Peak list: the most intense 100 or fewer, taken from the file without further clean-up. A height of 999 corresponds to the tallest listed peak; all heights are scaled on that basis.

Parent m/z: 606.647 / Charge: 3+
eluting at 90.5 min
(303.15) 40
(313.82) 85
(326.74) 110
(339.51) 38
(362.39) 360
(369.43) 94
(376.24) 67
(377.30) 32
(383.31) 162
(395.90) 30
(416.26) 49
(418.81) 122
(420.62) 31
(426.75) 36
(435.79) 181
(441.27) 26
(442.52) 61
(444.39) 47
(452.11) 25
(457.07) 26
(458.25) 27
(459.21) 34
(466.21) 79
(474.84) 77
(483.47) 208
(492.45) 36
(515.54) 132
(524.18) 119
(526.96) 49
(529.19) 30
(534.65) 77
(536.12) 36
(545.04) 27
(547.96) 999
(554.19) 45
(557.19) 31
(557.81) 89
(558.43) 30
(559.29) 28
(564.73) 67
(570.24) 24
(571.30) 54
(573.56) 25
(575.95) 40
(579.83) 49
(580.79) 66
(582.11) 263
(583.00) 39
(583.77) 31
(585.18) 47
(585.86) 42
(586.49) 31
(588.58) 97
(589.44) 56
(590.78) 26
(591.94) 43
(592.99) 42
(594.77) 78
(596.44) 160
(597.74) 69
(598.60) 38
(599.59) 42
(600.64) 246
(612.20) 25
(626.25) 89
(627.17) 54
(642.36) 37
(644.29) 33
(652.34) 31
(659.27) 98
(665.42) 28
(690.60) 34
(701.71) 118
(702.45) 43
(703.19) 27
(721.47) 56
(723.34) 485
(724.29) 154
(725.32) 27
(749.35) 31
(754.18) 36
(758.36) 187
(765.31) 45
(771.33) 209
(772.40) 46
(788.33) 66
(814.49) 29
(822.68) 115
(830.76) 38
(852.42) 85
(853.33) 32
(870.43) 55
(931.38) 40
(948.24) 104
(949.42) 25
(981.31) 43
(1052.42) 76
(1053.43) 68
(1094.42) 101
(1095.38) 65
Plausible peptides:
1. (tmt)-GLELEVC(cam)ENELQR 99%
Elemental formula: C73[13C]4H129N20[15N]O27S | Calculated monoisotopic mass: 1816.9192 Da | Share of listed intensity explained: 23% | Protein match: Leucine zipper putative tumor suppressor 1 (Lzts1, P60853) | Observed mass: 1816.919 Da | Residues the ladder does not order: G1-E3, N9-E10
Fragment matches:
* 303.15 = y2
* 416.26 = y3
* 435.79 = b6 2+
* 524.18 = y8 2+
* 529.19 = b3
* 588.58 = y9 2+
* 600.64 = p-H2O 3+
* 642.36 = b4
* 659.27 = y5
* 701.71 = b10 2+
* 758.36 = b11 2+
* 771.33 = b5
* 772.40 = b5 isotope
* 788.33 = y6
* 822.68 = b12 2+
* 852.42 = b6-H2O
* 853.33 = b6-H2O isotope
* 870.43 = b6
* 948.24 = y7
* 949.42 = y7 isotope

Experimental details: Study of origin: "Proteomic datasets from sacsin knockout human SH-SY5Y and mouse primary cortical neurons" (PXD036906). Sample origin: Mus musculus. Proteins were digested with trypsin. Spectra were acquired by CID fragmentation. Expect fragment mass errors of up to 0.5 m/z.